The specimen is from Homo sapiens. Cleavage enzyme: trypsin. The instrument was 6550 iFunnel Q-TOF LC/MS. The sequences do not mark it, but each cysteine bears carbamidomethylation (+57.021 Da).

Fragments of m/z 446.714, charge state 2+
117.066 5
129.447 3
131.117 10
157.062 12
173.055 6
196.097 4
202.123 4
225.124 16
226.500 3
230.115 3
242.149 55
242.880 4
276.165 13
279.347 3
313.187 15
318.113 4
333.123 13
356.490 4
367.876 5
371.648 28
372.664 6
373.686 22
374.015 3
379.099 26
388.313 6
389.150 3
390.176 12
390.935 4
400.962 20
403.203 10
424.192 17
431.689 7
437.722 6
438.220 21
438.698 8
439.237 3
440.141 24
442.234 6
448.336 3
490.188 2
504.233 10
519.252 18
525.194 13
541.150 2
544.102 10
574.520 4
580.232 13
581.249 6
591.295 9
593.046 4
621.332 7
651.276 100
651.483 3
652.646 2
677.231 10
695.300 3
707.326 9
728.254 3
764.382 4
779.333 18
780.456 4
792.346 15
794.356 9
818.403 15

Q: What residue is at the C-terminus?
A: Lysine, i.e. K.

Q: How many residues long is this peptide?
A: A total of 8 residues.

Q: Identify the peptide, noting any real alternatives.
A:
1. IQAESGCK, high

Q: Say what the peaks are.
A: 225.124 [b(2)-NH3], 242.149 [b(2)], 313.187 [b(3)], 442.234 [b(4)], 651.276 [y(6)], 779.333 [y(7)]

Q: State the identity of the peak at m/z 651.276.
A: Assignment for m/z 651.276: y(6), i.e. the last 6 residues (AESGCK), charge 1+.

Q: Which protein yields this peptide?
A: Far upstream element-binding protein 3 (FUBP3, Q96I24), residues 103 to 110.

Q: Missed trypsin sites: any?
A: No.